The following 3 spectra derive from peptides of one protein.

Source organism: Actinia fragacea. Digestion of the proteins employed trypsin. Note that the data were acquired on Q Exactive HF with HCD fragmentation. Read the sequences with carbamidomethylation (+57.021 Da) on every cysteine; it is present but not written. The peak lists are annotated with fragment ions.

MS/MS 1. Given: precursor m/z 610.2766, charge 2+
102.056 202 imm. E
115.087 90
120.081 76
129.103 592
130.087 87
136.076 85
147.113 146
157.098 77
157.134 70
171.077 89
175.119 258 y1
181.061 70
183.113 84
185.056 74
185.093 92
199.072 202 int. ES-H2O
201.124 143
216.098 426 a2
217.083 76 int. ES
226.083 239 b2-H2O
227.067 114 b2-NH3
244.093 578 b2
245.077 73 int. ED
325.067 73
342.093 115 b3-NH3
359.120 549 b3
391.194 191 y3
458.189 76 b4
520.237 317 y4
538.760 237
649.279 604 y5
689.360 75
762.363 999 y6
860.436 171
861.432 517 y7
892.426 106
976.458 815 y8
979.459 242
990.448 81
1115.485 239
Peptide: NEDVLEESER
Match probability: 99%

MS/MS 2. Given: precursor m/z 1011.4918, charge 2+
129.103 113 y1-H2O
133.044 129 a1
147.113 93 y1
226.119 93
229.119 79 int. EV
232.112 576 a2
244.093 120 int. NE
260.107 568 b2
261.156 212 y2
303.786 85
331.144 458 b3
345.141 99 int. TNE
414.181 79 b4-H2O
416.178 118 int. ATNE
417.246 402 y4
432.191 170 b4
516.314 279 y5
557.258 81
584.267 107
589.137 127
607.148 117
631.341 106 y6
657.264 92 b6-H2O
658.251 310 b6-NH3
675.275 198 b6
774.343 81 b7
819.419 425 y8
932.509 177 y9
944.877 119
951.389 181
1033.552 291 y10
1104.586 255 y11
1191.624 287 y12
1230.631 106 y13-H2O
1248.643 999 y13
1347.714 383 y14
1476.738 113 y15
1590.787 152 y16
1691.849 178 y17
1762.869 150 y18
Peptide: CVATNEVGSATLSTDVGVNK
Match probability: 99%

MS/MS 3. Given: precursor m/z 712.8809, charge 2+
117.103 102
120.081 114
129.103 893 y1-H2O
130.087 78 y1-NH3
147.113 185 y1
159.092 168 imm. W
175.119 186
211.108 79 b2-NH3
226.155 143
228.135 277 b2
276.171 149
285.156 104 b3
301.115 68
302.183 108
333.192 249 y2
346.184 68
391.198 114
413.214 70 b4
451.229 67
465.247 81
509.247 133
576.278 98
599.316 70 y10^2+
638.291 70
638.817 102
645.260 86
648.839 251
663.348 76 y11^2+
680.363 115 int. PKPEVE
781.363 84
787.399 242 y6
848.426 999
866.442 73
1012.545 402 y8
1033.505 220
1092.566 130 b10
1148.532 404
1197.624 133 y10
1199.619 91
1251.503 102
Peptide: VQGQPKPEVEWK
Match probability: 99%

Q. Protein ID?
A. Titin-like isoform X3 (LOC116288075, A0A6P8HDK5, Actinia tenebrosa).